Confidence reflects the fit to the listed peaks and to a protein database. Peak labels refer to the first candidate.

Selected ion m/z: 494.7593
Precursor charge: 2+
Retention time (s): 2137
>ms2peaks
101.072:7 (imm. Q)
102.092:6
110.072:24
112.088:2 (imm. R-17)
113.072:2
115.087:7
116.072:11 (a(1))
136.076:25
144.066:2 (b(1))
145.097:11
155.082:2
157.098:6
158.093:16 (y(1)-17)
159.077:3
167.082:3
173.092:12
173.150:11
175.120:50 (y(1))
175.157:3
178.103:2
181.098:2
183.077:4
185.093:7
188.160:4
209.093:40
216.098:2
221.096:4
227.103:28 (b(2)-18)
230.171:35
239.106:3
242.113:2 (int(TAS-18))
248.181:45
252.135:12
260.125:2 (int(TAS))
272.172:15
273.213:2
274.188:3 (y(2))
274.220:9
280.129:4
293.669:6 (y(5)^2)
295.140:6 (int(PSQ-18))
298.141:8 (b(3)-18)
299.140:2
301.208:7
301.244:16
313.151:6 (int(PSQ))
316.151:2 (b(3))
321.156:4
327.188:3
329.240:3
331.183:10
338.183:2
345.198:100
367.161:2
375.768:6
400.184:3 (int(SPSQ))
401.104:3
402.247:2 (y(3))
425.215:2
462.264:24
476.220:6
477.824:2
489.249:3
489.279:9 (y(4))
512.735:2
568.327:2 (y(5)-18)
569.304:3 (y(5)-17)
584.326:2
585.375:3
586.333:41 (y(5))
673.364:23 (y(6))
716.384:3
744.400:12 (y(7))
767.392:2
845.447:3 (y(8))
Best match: (ac)-TTASPSQVR [firm]
Formula: C40H69N13O16
Calculated monoisotopic mass: 987.4985 Da
Matched intensity: 33%
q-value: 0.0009
Protein's organism: Mus musculus
Observed mass: 987.504 Da

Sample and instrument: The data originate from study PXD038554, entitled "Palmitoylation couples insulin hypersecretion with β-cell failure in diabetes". Sample source (organism): Mus musculus. The study asks how the depalmitoylation enzyme APT1 (Lypla1) shapes insulin secretion and β-cell failure in diabetes. Palmitoylated proteins were enriched by acyl-resin assisted capture from pancreatic islets of APT1 global knockout mice and profiled by TMT-labelled proteomics to find APT1 substrates, leading to Scamp1. Islet lysates blocked with MMTS, palmitoylated proteins captured on thiopropyl-sepharose with hydroxylamine cleavage (acyl-RAC), trypsin digested, TMT10plex labelled, nano-LC-MS/MS on Q Exactive HF. Experimental condition: material: pancreatic islets; extract: acyl-RAC palmitoylated protein enrichment. Digest: trypsin. Acquisition was done on Q Exactive HF.